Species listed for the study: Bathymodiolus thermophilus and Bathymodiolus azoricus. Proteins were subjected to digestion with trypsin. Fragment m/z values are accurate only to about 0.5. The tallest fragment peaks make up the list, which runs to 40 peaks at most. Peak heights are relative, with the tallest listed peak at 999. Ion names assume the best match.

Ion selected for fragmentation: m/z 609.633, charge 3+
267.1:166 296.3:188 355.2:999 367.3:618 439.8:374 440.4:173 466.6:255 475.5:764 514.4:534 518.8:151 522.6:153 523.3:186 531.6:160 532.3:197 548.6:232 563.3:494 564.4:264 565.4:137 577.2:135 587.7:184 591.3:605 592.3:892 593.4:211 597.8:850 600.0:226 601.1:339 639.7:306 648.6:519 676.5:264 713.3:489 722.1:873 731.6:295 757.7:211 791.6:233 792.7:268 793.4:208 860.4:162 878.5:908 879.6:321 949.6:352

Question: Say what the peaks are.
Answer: b3-H2O 296.3 | b4-H2O 367.3 | y8^2 or b8^2 439.8 | y9^2 or b9^2 475.5 | b5-H2O 514.4 | b10^2 518.8 | b5 532.3 | y5 563.3 | y12^2 648.6 | y6 676.5 | y13^2 722.1 | b7 731.6 | y14^2 757.7 | y7 791.6 | y15^2 793.4 | y8 or b8 878.5 | y9 or b9 949.6

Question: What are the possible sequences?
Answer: ELAAFAQFASDLDAETK, 0.99

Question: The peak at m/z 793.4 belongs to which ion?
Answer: That peak, m/z 793.4, is y15^2: the last 15 residues (AAFAQFASDLDAETK), charge 2+.

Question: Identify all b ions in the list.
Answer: b5, b7 and b10.